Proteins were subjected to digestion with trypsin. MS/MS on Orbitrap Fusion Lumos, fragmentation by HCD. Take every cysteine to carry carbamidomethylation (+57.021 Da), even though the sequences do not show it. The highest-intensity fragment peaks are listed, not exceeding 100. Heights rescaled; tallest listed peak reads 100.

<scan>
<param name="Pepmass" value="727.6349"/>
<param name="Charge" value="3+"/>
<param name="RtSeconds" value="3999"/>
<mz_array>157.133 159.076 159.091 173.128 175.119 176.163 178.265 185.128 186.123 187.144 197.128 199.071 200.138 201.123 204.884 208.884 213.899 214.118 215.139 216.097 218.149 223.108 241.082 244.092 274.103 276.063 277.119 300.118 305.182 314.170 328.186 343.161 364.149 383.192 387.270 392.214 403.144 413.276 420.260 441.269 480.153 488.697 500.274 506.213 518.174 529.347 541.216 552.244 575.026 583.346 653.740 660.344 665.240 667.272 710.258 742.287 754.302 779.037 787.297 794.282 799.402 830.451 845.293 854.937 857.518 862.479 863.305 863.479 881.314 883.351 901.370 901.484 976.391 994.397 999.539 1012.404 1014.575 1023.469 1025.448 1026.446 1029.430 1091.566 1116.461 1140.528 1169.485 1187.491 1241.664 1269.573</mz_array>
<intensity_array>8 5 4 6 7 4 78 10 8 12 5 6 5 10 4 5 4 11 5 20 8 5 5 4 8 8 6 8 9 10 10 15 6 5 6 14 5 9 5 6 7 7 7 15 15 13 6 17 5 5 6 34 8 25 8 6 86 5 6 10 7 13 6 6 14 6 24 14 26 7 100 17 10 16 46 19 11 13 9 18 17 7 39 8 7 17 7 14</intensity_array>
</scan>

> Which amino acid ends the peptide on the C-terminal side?
The residue is lysine (K).

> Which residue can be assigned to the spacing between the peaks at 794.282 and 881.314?
Here the gap is 87.032, a match for serine (S) with its residue mass of 87.032.

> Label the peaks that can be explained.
{"218.15": "y2+", "305.18": "y3+", "392.21": "y4+", "552.24": "y5+", "667.27": "y6+", "754.30": "y7+", "901.37": "y8+", "1029.43": "y9+", "1116.46": "y10+", "1187.49": "y11+", "274.10": "b3+", "403.14": "b4+", "518.17": "b5+", "665.24": "b6+", "794.28": "b7+", "881.31": "b8+", "994.40": "b9+", "200.14": "y2-H2O+", "201.12": "y2-NH3+", "883.35": "y8-H2O+", "1012.40": "y9-NH3+", "506.21": "y9-H2O++", "1169.49": "y11-H2O+", "863.31": "b8-H2O+", "976.39": "b9-H2O+", "157.13": "internal LA-CO", "159.08": "internal AS", "185.13": "internal LA", "216.10": "internal SQ", "276.06": "internal DC", "277.12": "internal FE", "364.15": "internal FES"}

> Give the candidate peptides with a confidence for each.
SGEEDFESLASQFSDCSSAK (0.99)

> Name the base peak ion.
That's y8+ at m/z 901.370, in other words the last 8 residues (FSDCSSAK), charge 1+.

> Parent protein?
Peptidyl-prolyl cis-trans isomerase (PIN1, A0A0A0MWZ5, Papio anubis), residues 98 to 117.